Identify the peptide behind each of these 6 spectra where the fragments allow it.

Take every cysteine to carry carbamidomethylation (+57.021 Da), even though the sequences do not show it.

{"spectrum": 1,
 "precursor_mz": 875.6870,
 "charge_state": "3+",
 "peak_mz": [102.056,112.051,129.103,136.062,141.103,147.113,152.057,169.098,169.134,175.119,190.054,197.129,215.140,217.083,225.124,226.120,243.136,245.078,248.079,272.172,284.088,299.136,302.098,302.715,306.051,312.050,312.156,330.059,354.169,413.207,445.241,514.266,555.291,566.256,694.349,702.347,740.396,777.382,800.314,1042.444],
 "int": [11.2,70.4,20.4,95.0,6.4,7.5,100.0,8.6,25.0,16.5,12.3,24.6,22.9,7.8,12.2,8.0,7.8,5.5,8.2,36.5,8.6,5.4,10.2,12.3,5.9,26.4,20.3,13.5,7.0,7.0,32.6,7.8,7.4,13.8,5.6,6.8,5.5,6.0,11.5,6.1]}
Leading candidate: ELEGDEAGTGTPVDTS[Phospho]SVTSS[Phospho]PSNK, probability 0.15; ELEGDEAGTGTPVDTSS[Phospho]VTSS[Phospho]PSNK, probability 0.10; ELEGDEAGTGT[Phospho]PVDTSSVTSS[Phospho]PSNK, probability 0.10; ELEGDEAGTGTPVDT[Phospho]SSVTSS[Phospho]PSNK, probability 0.10
Measured neutral mass: 2624.039 Da
Labelled peaks (first sequence): 147.113 y1; 445.241 y4; 800.314 y7; 243.136 b2; 129.103 y1-H2O; 514.266 y5-H3PO4; 702.347 y7-H3PO4; 225.124 b2-H2O; 354.169 b3-H2O; 1042.444 b11-H2O; 102.056 a1; 215.140 a2

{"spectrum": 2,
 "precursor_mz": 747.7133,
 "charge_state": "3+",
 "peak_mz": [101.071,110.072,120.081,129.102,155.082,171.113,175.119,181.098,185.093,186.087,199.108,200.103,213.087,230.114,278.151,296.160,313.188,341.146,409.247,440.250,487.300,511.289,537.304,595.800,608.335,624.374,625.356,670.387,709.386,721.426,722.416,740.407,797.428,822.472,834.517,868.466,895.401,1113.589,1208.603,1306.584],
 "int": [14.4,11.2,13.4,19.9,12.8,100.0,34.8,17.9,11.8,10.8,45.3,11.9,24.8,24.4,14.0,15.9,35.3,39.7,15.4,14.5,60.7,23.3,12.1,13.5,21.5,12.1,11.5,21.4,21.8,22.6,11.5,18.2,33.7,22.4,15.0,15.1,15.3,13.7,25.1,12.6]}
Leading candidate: TPPTIQAILPDQAGPSS[Phospho]PSKR, probability 0.85; TPPTIQAILPDQAGPS[Phospho]SPSKR, probability 0.15
Precursor error: -1.0 ppm
Backbone bonds with an ion: 8 of 20
Measured neutral mass: 2240.118 Da
Labelled peaks (first sequence): 175.119 y1; 487.300 y4; 895.401 y8; 1306.584 y12; 199.108 b2; 296.160 b3; 709.386 b7; 822.472 b8; 740.407 y7-H3PO4; 797.428 y8-H3PO4; 868.466 y9-H3PO4; 1208.603 y12-H3PO4; 181.098 b2-H2O; 278.151 b3-H2O; 171.113 a2; 155.082 int. GP; 185.093 int. PS; 200.103 int. QA; 213.087 int. PD; 313.188 int. IQA; 341.146 int. PDQ; 409.247 int. PPTI; 440.250 int. PTIQ; 511.289 int. PTIQA; 537.304 int. PPTIQ; 624.374 int. PTIQAI; 101.071 immonium Q

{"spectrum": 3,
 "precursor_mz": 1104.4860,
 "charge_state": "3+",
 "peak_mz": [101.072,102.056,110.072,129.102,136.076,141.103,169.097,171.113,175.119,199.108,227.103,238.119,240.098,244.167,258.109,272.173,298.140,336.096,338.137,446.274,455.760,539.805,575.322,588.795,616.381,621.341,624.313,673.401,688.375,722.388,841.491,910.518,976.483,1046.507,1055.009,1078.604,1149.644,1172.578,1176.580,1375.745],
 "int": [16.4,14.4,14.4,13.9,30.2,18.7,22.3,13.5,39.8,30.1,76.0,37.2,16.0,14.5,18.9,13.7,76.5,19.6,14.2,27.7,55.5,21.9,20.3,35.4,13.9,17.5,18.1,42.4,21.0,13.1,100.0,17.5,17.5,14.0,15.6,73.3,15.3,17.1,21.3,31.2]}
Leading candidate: GLELHATGGS[Phospho]ASQEQYEPEAPAS[Phospho]PAGGISALR, probability 0.45; GLELHATGGSAS[Phospho]QEQYEPEAPAS[Phospho]PAGGISALR, probability 0.35; GLELHATGGSASQEQY[Phospho]EPEAPAS[Phospho]PAGGISALR, probability 0.05
Measured neutral mass: 3310.436 Da
Labelled peaks (first sequence): 175.119 y1; 446.274 y4; 616.381 y6; 673.401 y7; 841.491 y9; 1176.580 y12; 588.795 y12 2+; 624.313 y13 2+; 171.113 b2; 621.341 b6; 722.388 b7; 910.518 y10-H3PO4; 455.760 y10-H3PO4 2+; 1078.604 y12-H3PO4; 539.805 y12-H3PO4 2+; 1149.644 y13-H3PO4; 575.322 y13-H3PO4 2+; 1375.745 y15-H3PO4; 688.375 y15-H3PO4 2+; 976.483 b11-H3PO4; 141.103 int. AP-CO; 169.097 int. AP; 199.108 int. EP-CO; 227.103 int. EP; 240.098 int. QE-H2O; 258.109 int. QE; 298.140 int. PEA; 336.096 int. PAS[Phospho]; 101.072 immonium Q; 102.056 immonium E; 110.072 immonium H; 136.076 immonium Y

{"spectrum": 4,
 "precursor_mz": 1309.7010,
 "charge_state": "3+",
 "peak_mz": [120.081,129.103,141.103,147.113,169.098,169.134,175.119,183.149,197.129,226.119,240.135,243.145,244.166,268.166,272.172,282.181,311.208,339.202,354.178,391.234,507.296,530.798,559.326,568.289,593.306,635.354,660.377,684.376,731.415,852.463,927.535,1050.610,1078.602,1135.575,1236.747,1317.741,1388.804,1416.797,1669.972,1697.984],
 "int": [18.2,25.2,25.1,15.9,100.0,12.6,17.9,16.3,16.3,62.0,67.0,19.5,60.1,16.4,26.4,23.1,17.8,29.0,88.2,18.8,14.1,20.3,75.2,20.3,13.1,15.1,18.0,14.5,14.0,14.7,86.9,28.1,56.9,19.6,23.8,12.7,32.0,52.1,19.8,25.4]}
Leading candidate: RPAQPIQTSVPAAVPALPQQPAAYAS[Phospho]PVIPVATPAFPK, probability 0.85; RPAQPIQTSVPAAVPALPQQPAAY[Phospho]ASPVIPVATPAFPK, probability 0.05
Precursor error: -1.2 ppm
Backbone bonds with an ion: 12 of 37
Measured neutral mass: 3926.081 Da
Labelled peaks (first sequence): 147.113 y1; 244.166 y2; 391.234 y3; 559.326 y5; 660.377 y6; 731.415 y7; 927.535 y9; 1236.747 y12; 1078.602 b10; 1317.741 b13; 1416.797 b14; 1697.984 b17; 129.103 y1-H2O; 530.798 b10-H2O 2+; 1050.610 a10; 1388.804 a14; 1669.972 a17; 240.135 int. PAA; 268.166 int. VPA; 282.181 int. PAL; 339.202 int. QPI; 354.178 int. PQQ; 507.296 int. PAQPI; 593.306 int. PQQPAA; 635.354 int. PAQPIQ; 120.081 immonium F

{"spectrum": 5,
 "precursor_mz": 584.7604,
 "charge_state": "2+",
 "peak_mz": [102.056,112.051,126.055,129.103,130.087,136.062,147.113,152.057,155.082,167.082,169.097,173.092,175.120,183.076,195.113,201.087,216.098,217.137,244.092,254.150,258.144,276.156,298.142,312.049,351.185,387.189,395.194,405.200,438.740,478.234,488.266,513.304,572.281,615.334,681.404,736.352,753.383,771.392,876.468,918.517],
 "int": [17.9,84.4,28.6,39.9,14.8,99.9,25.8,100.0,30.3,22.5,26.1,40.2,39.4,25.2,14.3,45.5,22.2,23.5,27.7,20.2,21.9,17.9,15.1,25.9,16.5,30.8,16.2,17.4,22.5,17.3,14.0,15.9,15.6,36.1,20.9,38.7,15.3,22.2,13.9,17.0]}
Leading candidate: EAVS[Phospho]SPIEEK, probability 0.90; EAVSS[Phospho]PIEEK, probability 0.10
Precursor error: +0.2 ppm
Backbone bonds with an ion: 5 of 9
Measured neutral mass: 1167.506 Da
Labelled peaks (first sequence): 147.113 y1; 276.156 y2; 405.200 y3; 615.334 y5; 201.087 b2; 129.103 y1-H2O; 130.087 y1-NH3; 258.144 y2-H2O; 387.189 y3-H2O; 771.392 y7-H3PO4; 183.076 b2-H2O; 102.056 a1; 173.092 a2

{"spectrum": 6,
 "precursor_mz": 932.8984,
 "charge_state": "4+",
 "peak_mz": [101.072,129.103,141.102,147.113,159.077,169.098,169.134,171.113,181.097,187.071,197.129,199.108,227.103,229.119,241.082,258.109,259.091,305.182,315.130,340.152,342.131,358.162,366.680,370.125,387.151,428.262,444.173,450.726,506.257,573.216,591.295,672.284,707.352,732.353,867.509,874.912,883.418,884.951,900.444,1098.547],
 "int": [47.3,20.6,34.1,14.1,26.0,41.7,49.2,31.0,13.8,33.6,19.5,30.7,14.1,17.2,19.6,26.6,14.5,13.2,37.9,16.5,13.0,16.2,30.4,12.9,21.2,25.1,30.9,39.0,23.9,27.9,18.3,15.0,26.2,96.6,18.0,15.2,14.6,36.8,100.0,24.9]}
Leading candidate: DAQEEVEAPVPEDSHNADETAGSAT[Phospho]PTPAPESNGTK, probability 0.80
Measured neutral mass: 3727.564 Da
Labelled peaks: 147.113 y1; 305.182 y3; 506.257 y5; 732.353 y7; 366.680 y7 2+; 900.444 y9; 450.726 y9 2+; 1098.547 y11; 187.071 b2; 315.130 b3; 444.173 b4; 573.216 b5; 672.284 b6; 129.103 y1-H2O; 883.418 y9-NH3; 591.295 y12-H3PO4 2+; 159.077 a2; 141.102 int. AP-CO; 169.098 int. AP; 169.134 int. PV-CO; 171.113 int. PT-CO; 181.097 int. PT-H2O; 197.129 int. PV; 199.108 int. PT; 227.103 int. PE; 229.119 int. EV; 241.082 int. EE-H2O; 258.109 int. QE; 259.091 int. EE; 340.152 int. EEV-H2O; 342.131 int. PED; 358.162 int. EEV; 387.151 int. QEE; 101.072 immonium Q

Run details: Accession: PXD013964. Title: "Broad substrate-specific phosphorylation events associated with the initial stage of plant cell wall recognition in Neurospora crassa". Species sampled: Neurospora crassa. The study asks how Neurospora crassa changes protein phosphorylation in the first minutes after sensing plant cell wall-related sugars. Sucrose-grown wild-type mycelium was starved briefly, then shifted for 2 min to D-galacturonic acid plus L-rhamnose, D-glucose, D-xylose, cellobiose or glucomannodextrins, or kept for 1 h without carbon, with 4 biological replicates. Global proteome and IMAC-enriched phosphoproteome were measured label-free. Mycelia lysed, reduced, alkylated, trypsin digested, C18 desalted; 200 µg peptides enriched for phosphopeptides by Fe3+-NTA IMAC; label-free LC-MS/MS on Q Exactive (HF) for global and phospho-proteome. The proteins had been digested by trypsin.